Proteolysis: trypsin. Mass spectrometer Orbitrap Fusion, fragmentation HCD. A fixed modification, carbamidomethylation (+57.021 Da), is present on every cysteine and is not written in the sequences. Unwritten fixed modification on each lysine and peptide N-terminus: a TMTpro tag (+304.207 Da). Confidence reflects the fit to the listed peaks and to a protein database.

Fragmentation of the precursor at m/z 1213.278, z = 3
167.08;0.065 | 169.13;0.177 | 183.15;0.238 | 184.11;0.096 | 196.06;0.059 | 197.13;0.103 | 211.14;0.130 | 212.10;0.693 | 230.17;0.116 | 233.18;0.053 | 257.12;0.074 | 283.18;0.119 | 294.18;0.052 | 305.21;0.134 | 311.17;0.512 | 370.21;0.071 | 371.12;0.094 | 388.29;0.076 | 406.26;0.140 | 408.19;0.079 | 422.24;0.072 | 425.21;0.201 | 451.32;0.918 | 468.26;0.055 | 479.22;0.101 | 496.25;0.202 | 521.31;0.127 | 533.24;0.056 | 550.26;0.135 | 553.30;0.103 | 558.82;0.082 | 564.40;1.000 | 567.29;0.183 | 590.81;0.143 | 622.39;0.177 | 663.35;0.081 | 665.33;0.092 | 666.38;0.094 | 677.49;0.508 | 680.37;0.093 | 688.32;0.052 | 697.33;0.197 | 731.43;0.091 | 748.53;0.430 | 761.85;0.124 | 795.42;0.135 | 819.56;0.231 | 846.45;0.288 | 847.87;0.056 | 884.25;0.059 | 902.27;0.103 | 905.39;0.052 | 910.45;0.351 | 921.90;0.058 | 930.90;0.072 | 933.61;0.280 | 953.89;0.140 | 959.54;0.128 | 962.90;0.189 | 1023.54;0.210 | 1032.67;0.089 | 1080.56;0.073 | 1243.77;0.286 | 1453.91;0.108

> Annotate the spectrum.
y1 (451.32); y2 (564.40); y3 (677.49); y4 (748.53); y5 (819.56); y6 (933.61); y7 (1032.67); y9 (1243.77); y9^2+ (622.39); y11 (1453.91); b1 (406.26); b2 (553.30); b3 (666.38); b4 (795.42); b5 (910.45); b6 (1023.54); b7 (1080.56); b4-CH4SO (731.43); b5-CH4SO (846.45); b6-CH4SO (959.54); int PV-CO (169.13); int PL-CO (183.15); int PN-CO (184.11); int PV (197.13); int PL (211.14); int PN (212.10); int NAA (257.12); int PVP (294.18); int PNV (311.17); int NAAI (370.21); int PLPN (422.24); int PNVN (425.21); int PNVNA (496.25); int PLPNV (521.31); int PNVNAA (567.29); whole tag (305.21)

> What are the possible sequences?
TM(+15.99)LEDLGM(+15.99)DDEGDDDPVPLPNVNAAILK (0.99)

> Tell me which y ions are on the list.
y1, y2, y3, y4, y5, y6, y7, y9 and y11.